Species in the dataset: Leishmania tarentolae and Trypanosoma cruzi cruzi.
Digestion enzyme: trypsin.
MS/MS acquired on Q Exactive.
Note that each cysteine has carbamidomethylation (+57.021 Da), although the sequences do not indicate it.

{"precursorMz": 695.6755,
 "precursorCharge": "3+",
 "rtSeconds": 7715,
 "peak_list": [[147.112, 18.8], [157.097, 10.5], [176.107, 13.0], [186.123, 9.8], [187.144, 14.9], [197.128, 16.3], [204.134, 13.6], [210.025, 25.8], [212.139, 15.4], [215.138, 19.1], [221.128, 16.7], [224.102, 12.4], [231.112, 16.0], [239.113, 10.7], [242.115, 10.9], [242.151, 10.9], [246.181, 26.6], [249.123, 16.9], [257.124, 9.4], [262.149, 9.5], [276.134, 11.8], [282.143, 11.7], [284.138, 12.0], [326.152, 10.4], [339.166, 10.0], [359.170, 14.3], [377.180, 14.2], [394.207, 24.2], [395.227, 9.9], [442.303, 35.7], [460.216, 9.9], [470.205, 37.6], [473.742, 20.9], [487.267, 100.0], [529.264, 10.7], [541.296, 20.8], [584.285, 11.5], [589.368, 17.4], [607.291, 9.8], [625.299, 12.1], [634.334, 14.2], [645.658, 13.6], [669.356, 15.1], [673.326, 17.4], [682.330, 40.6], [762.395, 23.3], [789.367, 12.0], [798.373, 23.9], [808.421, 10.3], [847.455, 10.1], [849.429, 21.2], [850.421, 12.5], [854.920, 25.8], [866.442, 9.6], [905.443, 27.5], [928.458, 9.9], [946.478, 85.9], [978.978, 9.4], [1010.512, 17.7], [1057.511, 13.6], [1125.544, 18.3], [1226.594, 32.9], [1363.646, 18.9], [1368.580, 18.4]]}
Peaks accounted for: 147.11 y1 | 246.18 y2 | 442.30 y4 | 589.37 y5 | 847.46 y7 | 1010.51 y8 | 1125.54 y9 | 1226.59 y10 | 1363.65 y11 | 682.33 y11 2+ | 798.37 y13 2+ | 854.92 y14 2+ | 905.44 y15 2+ | 978.98 y16 2+ | 276.13 b3 | 377.18 b4 | 673.33 y11-H2O 2+ | 789.37 y13-H2O 2+ | 359.17 b4-H2O
Peptide matches:
1) GAFTLTMHTDYEEFPVVK (very likely)
Modified residues: none
Calculated mass: 2083.9925 Da
Matched intensity: 33%
Bond coverage: 13 of 17
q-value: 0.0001
Organism: Trypanosoma cruzi
Neutral mass: 2084.005 Da